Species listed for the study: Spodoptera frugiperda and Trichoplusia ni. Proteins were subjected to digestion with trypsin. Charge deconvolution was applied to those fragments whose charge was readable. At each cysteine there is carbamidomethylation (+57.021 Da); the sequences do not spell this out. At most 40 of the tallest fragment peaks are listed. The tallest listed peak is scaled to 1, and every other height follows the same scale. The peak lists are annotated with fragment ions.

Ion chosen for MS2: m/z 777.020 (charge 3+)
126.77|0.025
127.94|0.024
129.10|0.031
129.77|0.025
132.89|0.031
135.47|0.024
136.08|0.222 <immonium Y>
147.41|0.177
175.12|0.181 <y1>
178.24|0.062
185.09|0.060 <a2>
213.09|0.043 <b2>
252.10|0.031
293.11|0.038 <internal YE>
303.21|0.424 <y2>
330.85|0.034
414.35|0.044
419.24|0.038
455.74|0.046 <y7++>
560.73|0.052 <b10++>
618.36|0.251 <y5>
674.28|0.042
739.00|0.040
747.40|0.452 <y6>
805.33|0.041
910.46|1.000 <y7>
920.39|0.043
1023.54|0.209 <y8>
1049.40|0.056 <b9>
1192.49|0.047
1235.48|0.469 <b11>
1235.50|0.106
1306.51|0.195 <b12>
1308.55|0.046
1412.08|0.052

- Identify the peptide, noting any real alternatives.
  DPYDKDDAEADAIYESIDKR
Match confidence: 0.99

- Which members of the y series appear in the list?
  y1, y2, y5, y6, y7 and y8.

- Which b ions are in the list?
  b2, b9, b10, b11 and b12.

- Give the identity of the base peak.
  The ion observed at m/z 910.46 is y7. It represents the last 7 residues (YESIDKR), charge 1+.